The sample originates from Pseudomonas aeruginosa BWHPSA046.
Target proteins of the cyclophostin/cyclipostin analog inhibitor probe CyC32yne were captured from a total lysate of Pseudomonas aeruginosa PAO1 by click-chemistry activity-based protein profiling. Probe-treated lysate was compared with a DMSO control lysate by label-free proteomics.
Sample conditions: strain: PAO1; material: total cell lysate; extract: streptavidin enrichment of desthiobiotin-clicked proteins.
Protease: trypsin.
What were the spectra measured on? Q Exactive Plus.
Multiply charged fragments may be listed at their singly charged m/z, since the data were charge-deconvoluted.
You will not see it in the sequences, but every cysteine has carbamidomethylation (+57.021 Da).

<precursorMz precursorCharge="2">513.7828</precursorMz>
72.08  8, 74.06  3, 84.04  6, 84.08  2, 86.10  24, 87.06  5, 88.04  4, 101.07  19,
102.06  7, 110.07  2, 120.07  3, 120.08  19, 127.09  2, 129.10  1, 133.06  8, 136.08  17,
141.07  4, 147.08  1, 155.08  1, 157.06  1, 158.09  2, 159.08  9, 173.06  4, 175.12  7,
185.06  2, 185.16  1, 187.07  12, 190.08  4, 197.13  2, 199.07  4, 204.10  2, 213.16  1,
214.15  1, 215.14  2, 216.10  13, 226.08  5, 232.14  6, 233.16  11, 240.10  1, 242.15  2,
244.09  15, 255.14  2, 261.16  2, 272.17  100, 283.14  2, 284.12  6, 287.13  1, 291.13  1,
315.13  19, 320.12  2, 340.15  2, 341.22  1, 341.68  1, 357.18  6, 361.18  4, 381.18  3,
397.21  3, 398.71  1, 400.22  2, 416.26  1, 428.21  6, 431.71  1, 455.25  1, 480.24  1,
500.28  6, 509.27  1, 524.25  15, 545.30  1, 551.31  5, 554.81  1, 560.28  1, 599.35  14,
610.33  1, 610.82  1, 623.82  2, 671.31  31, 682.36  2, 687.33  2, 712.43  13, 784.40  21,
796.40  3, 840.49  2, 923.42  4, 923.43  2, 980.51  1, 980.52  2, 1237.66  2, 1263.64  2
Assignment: GEQLVLDPR
Conf.: 99%
Mods: none
Elemental formula: C44H75N13O15
Calculated monoisotopic mass: 1025.5506 Da
Share of listed intensity explained: 49%
Cleavages seen: 6 of 8
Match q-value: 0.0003
Measured neutral mass: 1025.551 Da
Peak annotations:
ion	m/z
y2	272.17
immonium L/I	86.10
b3	315.13
immonium Q	101.07
y5	599.35
y6	712.43
b2	187.07
a2	159.08
immonium V	72.08
y1	175.12
immonium E	102.06
immonium E-H2O	84.04
b4	428.21
y4	500.28
immonium D	88.04
y7	840.49
a4	400.22
y1-NH3	158.09
y2-NH3	255.14
int(QL)	242.15
a3	287.13
int(LV-CO)	185.16
int(LV)	213.16
int(QL-CO)	214.15
int(QLV)	341.22
b5-H2O	509.27